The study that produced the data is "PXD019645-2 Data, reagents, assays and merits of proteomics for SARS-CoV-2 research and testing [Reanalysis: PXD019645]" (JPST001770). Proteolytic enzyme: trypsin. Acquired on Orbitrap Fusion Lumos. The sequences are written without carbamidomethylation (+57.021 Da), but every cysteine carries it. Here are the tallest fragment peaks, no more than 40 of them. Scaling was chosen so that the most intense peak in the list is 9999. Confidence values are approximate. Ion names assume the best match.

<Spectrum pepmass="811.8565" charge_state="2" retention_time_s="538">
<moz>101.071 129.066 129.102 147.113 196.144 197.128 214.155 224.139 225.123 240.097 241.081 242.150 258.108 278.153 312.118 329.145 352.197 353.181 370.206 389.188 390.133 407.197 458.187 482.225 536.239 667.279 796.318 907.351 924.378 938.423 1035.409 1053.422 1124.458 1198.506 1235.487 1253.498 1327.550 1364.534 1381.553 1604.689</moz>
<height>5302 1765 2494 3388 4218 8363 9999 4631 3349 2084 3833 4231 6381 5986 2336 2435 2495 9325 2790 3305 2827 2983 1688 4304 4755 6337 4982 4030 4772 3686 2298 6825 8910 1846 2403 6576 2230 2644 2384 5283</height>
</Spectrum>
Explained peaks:
147.113  y1 +K
278.153  y2 +M
407.197  y3 +E
536.239  y4 +E
667.279  y5 +M
796.318  y6 +E
924.378  y7 +Q
1053.422  y8 +E
1124.458  y9 +A
1253.498  y10 +E
1381.553  y11 +Q
242.150  b2 +QL
370.206  b3 +Q
129.102  y1-18
389.188  y3-18
907.351  y7-17
1035.409  y8-18
1235.487  y10-18
1364.534  y11-17
224.139  b2-18
225.123  b2-17
352.197  b3-18
353.181  b3-17
482.225  b4-17
938.423  b8-18
1198.506  b10-18
1327.550  b11-18
101.071  a1
214.155  a2
240.097  internal QE-18
258.108  internal QE
329.145  internal QEA
390.133  internal EME
458.187  internal QEAE
Call: QLQEAEQEMEEMK - 0.99
Mods: none; Formula: C65H107N17O27S2; Monoisotopic mass: 1621.6964 Da; Precursor error: +1.3 ppm; Intensity explained: 85%; Bond coverage: 11 of 12; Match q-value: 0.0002; Order not fixed by the main ion series: Q1-L2